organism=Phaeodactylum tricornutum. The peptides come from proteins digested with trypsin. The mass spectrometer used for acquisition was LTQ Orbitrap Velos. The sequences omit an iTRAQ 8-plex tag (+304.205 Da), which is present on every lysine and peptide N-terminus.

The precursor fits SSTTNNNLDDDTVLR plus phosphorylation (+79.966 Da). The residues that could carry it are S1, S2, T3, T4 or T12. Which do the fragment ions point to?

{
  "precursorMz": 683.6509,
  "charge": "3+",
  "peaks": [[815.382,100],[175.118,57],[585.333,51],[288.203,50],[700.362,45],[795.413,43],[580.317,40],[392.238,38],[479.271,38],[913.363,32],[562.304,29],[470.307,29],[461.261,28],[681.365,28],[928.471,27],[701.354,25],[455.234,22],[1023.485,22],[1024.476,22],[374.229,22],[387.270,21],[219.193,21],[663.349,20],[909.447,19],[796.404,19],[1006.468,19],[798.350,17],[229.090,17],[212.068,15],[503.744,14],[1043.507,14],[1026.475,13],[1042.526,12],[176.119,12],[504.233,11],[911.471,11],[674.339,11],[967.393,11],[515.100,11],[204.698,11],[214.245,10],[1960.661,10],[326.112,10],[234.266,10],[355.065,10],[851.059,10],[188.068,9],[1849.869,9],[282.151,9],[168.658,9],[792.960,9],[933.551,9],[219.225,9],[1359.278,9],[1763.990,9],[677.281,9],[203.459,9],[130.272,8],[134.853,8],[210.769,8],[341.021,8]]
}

Ion(s) b4+ at 681.365, b5+ at 795.413 and y7+ at 913.363: match for T12, no match for T4. ion(s): b3+ at 580.317, b5+ at 795.413 and y7+ at 913.363 | fits: T12 | does not fit: T3. For b2+ at 479.271, b3+ at 580.317 and b5+ at 795.413, T12 gives a match and placement on S2 gives none. The modification is located at T12, i.e. SSTTNNNLDDDT(+79.97)VLR.

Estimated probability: 99%
Peak identities: {"815.38": "y7-H3PO4+", "175.12": "y1+", "585.33": "y5-H3PO4+", "288.20": "y2+", "700.36": "y6-H3PO4+", "795.41": "b5+", "580.32": "b3+", "392.24": "b1+", "479.27": "b2+", "913.36": "y7+", "562.30": "b3-H2O+", "470.31": "y4-H3PO4+", "461.26": "b2-H2O+", "681.37": "b4+", "928.47": "y8-H3PO4+", "1023.49": "b7+", "387.27": "y3+", "663.35": "b4-H2O+", "909.45": "b6+", "1006.47": "b7-NH3+", "798.35": "y6+", "229.09": "int. NN", "1042.53": "y9-H3PO4+", "176.12": "y1+ isotope"}